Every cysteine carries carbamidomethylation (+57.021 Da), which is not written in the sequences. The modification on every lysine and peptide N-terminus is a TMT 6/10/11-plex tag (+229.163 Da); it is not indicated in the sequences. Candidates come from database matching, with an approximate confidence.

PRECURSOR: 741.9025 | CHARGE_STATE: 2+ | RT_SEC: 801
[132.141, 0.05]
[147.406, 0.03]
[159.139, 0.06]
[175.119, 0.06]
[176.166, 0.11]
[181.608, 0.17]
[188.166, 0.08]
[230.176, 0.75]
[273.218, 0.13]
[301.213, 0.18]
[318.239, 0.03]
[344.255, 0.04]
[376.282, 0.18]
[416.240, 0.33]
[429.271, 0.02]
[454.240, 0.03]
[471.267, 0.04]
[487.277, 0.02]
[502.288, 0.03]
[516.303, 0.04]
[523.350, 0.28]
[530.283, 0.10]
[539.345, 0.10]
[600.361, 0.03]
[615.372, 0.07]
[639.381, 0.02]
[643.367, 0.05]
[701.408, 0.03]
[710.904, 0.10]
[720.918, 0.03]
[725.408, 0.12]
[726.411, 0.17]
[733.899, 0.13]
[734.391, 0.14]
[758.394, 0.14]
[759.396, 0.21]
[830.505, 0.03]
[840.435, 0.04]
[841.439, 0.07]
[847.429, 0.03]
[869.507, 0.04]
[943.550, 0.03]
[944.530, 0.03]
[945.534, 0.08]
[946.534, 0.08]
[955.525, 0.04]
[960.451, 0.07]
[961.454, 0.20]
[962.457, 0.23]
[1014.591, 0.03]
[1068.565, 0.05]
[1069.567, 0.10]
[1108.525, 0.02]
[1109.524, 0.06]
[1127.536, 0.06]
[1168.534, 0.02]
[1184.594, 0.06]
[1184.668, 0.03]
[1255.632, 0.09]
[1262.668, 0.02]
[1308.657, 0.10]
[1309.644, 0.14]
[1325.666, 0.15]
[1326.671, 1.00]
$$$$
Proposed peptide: ADNLDSDFK
Confidence in the match: 99%
Could also be: none found
Mods: only the fixed ones | Calculated monoisotopic mass: 1481.7768 Da | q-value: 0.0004 | Neutral mass: 1481.790 Da | Order taken from the database: S6-D7
Annotation: {"b2": 416.24, "y2": 523.35, "y1": 376.28, "b1": 301.21, "b5": 758.39, "a1": 273.22, "y4": 725.41, "b3": 530.28, "a4": 615.37, "b7": 960.45, "b4": 643.37, "y5": 840.44, "a3": 502.29}

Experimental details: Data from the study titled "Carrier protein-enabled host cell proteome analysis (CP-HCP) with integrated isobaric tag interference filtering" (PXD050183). Origin (species): Escherichia coli. Experimental condition: strain: DH5-alpha; material: cell lysate digest; medium: LB broth. Digestion: trypsin. Instrument used: Orbitrap Fusion. Fragmentation used: HCD.